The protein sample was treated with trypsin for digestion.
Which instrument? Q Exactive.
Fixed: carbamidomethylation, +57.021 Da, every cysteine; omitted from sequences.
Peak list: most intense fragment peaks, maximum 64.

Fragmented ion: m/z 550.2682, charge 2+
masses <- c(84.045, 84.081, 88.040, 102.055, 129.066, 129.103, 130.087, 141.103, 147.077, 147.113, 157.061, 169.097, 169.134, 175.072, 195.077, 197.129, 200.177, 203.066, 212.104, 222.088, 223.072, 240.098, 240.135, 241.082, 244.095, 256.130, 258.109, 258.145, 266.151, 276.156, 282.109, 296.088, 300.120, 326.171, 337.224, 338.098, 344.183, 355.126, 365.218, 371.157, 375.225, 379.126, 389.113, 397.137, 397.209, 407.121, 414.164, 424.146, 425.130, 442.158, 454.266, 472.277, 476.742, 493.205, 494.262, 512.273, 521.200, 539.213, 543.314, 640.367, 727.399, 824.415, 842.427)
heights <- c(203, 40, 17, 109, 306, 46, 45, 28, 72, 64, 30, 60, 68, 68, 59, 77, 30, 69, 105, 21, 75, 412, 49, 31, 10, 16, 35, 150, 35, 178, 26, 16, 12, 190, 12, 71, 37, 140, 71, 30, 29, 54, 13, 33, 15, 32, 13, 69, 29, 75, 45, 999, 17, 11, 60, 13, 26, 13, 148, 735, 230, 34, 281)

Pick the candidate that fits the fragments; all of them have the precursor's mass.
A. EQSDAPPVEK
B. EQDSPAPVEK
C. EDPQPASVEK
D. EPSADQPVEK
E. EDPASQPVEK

Final answer: B, EQDSPAPVEK.

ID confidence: firm, 99%
Assignments: 84.05 immonium E-H2O; 84.08 immonium K-NH3; 88.04 immonium D; 102.06 a1; 129.10 y1-H2O; 130.09 y1-NH3; 141.10 int PA-CO; 147.11 y1; 169.10 int PA; 169.13 int PV-CO; 175.07 int DS-CO; 197.13 int PV; 203.07 int DS; 240.10 b2-H2O; 241.08 b2-NH3; 244.10 int QD; 256.13 int SPA; 258.11 b2; 258.15 y2-H2O; 266.15 int PAP; 276.16 y2; 282.11 int DSP-H2O; 300.12 int DSP; 326.17 int PVE; 355.13 b3-H2O; 365.22 int PAPV; 371.16 int DSPA; 375.23 y3; 397.21 int APVE; 442.16 b4-H2O; 454.27 y4-H2O; 472.28 y4; 476.74 y9-H2O++; 494.26 int PAPVE; 539.21 b5-H2O; 543.31 y5; 640.37 y6; 727.40 y7; 824.42 y8-H2O; 842.43 y8